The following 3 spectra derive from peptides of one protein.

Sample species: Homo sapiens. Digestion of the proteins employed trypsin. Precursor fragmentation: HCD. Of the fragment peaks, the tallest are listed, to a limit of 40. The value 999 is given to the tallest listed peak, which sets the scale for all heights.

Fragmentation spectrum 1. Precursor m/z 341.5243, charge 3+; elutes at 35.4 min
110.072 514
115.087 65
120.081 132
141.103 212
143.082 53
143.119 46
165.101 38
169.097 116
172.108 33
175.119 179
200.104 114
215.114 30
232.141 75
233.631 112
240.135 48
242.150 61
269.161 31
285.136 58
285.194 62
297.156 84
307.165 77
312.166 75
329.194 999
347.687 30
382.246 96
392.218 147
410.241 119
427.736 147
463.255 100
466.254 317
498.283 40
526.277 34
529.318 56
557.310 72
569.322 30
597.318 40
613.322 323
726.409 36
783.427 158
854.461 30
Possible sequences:
#1 PAAGLFHPGR, probability 99%
Labelled peaks: 329.19 (y3), 110.07 (H immonium), 613.32 (y5), 466.25 (y4), 141.10 (a2), 175.12 (y1), 783.43 (y7), 392.22 (y7²⁺), 427.74 (y8²⁺), 120.08 (F immonium), 410.24 (b5), 169.10 (b2), 200.10 (internal AAG), 233.63 (y4²⁺), 463.26 (y9²⁺), 382.25 (a5), 297.16 (b4), 307.17 (y5²⁺), 312.17 (y3-NH3), 232.14 (y2), 557.31 (b6), 115.09 (internal AA-CO), 242.15 (internal AGL), 285.14 (internal FH), 529.32 (a6), 143.08 (internal AA), 240.14 (b3), 165.10 (y3²⁺), 726.41 (y6), 269.16 (a4), 215.11 (y2-NH3), 854.46 (y8), 347.69 (b7²⁺)

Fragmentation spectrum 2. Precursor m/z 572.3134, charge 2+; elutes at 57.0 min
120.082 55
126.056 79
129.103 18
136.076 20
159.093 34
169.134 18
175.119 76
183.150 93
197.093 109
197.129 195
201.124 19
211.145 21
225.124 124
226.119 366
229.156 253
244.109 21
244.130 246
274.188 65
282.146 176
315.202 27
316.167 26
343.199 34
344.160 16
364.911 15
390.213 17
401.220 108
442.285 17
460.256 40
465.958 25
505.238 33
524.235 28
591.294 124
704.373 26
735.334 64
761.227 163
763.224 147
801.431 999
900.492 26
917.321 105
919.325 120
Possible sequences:
#1 [Carbamyl]-SLVPLMGEVR, probability 99%
Labelled peaks: 801.43 (y7), 226.12 (b2-H2O), 244.13 (b2), 197.13 (internal VP), 591.29 (y5), 401.22 (y7²⁺), 183.15 (internal PL-CO), 175.12 (y1), 274.19 (y2), 460.26 (y4), 343.20 (b3), 315.20 (a3), 900.49 (y8), 704.37 (y6), 211.15 (internal PL), 169.13 (internal VP-CO)

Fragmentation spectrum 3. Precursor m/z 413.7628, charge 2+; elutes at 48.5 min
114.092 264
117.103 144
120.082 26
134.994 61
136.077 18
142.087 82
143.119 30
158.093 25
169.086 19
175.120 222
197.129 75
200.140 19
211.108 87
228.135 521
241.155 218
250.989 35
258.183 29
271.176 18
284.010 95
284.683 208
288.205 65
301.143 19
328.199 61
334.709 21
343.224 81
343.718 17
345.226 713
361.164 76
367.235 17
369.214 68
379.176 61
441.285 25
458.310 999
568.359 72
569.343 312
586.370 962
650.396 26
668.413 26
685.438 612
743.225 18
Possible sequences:
#1 [Acetyl]-VVQIGIR, probability 99%
Labelled peaks: 458.31 (y4), 586.37 (y5), 345.23 (y3), 685.44 (y6), 228.14 (internal VQ), 569.34 (y5-NH3), 114.09 (a1), 175.12 (y1), 241.16 (b2), 142.09 (b1), 343.22 (y6²⁺), 369.21 (b3), 288.21 (y2), 328.20 (y3-NH3), 668.41 (y6-NH3), 158.09 (y1-NH3), 441.29 (y4-NH3), 334.71 (y6-NH3²⁺), 200.14 (internal VQ-CO), 271.18 (y2-NH3)

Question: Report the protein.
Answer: Guanidino acid hydrolase, mitochondrial (AGMAT, Q9BSE5).

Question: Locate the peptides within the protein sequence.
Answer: PAAGLFHPGR (21-30), VVQIGIR (219-225), SLVPLMGEVR (254-263).

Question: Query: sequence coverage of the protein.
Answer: Covered: 27 of 352 residues = 8%.